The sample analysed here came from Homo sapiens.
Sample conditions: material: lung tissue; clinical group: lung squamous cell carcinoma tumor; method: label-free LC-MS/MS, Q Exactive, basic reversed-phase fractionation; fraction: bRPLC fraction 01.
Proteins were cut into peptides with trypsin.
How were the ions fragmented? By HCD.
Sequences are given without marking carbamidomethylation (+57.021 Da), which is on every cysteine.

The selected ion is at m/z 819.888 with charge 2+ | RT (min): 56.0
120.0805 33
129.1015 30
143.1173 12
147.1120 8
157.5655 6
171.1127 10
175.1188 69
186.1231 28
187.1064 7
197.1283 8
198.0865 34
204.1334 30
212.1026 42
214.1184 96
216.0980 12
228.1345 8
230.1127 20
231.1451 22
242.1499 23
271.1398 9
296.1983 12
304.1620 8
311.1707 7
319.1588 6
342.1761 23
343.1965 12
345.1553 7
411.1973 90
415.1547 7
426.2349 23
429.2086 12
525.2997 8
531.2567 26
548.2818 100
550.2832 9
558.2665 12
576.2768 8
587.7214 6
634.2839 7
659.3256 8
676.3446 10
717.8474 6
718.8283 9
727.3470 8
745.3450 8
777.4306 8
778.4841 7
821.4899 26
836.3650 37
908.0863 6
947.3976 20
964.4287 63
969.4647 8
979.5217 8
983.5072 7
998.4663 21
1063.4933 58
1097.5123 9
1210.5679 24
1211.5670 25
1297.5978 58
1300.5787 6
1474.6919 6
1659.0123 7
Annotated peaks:
- immonium F, 120.0805
- y1, 175.1188
- a2, 186.1231
- internal QS-H2O, 198.0865
- b2, 214.1184
- internal QS, 216.0980
- internal VQ, 228.1345
- internal LQ, 242.1499
- y2, 304.1620
- b3, 342.1761
- b4-H2O, 411.1973
- b4, 429.2086
- y4-NH3, 531.2567
- y4, 548.2818
- b5-H2O, 558.2665
- b5, 576.2768
- y5, 676.3446
- y6, 836.3650
- y7-NH3, 947.3976
- y7, 964.4287
- y8, 1063.4933
- y9, 1210.5679
- y9 iso1, 1211.5670
- y10, 1297.5978
Top hit: (carb)-GLQSFVQCQPFER
Estimated confidence: confident, 99%
Modifications: carbamylation on the N-terminus
Formula: C71H107N21O22S
Explained intensity: 65%
Cleavages seen: 10 of 12
Protein's organism: Homo sapiens
Precursor neutral mass: 1637.761 Da
Stretches of unproven order: G1-L2, P10-F11